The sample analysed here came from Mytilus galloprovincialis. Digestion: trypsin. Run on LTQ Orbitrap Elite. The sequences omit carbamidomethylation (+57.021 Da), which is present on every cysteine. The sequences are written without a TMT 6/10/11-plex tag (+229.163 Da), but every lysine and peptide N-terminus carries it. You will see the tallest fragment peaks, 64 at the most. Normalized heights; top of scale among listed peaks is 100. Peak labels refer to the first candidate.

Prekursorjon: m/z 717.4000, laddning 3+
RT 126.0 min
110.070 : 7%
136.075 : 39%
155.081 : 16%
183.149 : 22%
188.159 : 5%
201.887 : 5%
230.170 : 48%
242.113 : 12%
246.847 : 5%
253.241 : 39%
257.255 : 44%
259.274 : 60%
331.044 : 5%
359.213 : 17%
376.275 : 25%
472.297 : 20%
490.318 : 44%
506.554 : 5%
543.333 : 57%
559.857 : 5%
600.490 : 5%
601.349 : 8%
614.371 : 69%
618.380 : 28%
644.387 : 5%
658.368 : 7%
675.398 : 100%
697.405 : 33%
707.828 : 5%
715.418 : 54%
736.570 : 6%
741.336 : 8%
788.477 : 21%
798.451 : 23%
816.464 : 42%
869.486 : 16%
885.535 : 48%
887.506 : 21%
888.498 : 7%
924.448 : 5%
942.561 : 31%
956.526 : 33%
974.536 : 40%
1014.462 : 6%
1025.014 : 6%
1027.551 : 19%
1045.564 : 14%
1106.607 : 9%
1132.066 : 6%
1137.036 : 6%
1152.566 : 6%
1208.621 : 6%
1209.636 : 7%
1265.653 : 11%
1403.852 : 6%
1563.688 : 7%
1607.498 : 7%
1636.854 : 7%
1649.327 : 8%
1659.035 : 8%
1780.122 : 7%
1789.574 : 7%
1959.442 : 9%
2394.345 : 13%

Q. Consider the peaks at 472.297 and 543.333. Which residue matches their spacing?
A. The gap amounts to 71.036; the matching residue is alanine (A) at residue mass 71.037.

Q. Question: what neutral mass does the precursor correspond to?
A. The neutral mass is 2149.178 Da, from (m/z − 1.00728) × 3.

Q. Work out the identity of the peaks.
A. 376.275 y1, 490.318 y2, 618.380 y3, 675.398 y4, 788.477 y5, 885.535 y6, 942.561 y7, 359.213 b1, 472.297 b2, 543.333 b3, 614.371 b4, 715.418 b5, 816.464 b6, 887.506 b7, 974.536 b8, 1045.564 b9, 1265.653 b11, 601.349 y3-NH3, 658.368 y4-NH3, 697.405 b5-H2O, 798.451 b6-H2O, 869.486 b7-H2O, 956.526 b8-H2O, 155.081 int(GP), 136.075 imm. Y, 230.170 intact tag

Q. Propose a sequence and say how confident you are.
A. ELAATTASAYGPLGQNK
How sure: confident, 99%
Competing matches: none in contention

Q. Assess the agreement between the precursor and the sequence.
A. The calculated m/z is 717.4001, so the error is -0.1 ppm.

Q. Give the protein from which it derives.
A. T-complex protein 1 subunit theta (MGAL_10B079740, A0A8B6CDY5), residues 38 to 54.

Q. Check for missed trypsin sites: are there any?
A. The peptide contains none.

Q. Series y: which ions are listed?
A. y1, y2, y3, y4, y5, y6 and y7.